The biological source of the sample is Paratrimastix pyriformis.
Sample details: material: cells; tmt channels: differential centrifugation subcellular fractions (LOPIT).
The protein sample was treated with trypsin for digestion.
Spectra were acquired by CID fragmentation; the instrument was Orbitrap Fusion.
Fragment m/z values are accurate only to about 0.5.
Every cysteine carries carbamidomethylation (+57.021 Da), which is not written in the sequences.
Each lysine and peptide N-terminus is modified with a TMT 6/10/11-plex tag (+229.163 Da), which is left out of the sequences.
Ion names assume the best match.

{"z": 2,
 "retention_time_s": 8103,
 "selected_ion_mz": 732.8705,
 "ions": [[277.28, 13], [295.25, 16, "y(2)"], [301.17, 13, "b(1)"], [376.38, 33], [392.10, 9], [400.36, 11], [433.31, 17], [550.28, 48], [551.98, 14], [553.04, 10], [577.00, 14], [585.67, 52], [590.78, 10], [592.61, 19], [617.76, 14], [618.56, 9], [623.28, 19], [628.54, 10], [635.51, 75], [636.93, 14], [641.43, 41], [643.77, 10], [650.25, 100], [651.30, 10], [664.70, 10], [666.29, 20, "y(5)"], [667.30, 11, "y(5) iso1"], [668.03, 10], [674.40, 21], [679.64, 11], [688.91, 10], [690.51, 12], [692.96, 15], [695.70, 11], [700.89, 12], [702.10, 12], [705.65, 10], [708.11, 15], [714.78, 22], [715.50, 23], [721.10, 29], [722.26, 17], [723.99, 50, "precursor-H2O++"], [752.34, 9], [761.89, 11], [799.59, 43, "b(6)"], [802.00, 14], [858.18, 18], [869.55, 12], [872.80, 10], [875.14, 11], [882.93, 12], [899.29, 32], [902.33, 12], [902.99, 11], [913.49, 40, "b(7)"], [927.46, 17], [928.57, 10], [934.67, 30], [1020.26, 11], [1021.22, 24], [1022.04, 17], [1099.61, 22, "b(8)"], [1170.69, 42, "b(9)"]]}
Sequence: APNSSLNWAEF
Reliability: 99%
Modified residues: only the fixed ones | Formula: C64[13C]4H98N15[15N]O20 | Calculated monoisotopic mass: 1463.7248 Da | Bond coverage: 5 of 10 | Precursor neutral mass: 1463.726 Da | Cleavage: one end was not made by the enzyme | Stretches of unproven order: P2-L6, E10-F11